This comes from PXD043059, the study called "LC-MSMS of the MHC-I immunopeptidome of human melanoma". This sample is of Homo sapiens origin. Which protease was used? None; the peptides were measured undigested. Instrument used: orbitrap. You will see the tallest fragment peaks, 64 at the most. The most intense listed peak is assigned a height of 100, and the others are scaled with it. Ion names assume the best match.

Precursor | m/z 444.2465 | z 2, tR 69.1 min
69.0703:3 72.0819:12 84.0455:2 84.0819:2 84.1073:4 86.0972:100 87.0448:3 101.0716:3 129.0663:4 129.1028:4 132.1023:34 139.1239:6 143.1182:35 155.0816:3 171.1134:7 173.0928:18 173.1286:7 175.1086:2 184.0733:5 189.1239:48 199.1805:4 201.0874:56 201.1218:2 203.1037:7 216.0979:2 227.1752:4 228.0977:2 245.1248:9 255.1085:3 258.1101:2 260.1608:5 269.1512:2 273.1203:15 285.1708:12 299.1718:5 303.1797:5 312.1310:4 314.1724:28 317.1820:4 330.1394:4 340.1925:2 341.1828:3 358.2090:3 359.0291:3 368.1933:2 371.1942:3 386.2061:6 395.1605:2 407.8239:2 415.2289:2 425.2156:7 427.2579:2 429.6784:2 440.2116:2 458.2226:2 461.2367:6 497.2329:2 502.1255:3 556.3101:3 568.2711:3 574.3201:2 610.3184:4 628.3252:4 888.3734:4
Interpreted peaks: imm L/I at 86.10; b2 at 201.09; y2 at 189.12; y1 at 132.10; b3 at 314.17; a2 at 173.09; GSGA internal at 273.12; y2-H2O at 171.11; y5-H2O at 386.21; y6 at 461.24; y4-H2O at 299.17; y3 at 260.16; b7-H2O at 610.32; b7 at 628.33; GA internal at 129.07; y4 at 317.18; IL-CO internal at 199.18; IL internal at 227.18; GA-CO internal at 101.07; y7-H2O at 556.31; b4 at 427.26; y7 at 574.32; imm E-H2O at 84.05; SGA internal at 216.10
Leading candidate: AEILGSGAGI
How sure: 0.99
Chemical formula: C38H66N10O14; Calculated mass: 886.4760 Da; Error: +2.8 ppm; Matched intensity: 67%; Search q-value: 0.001; Protein match: Sphingosine-1-phosphate phosphatase 1 (SGPP1, Q9BX95); Measured neutral mass: 886.478 Da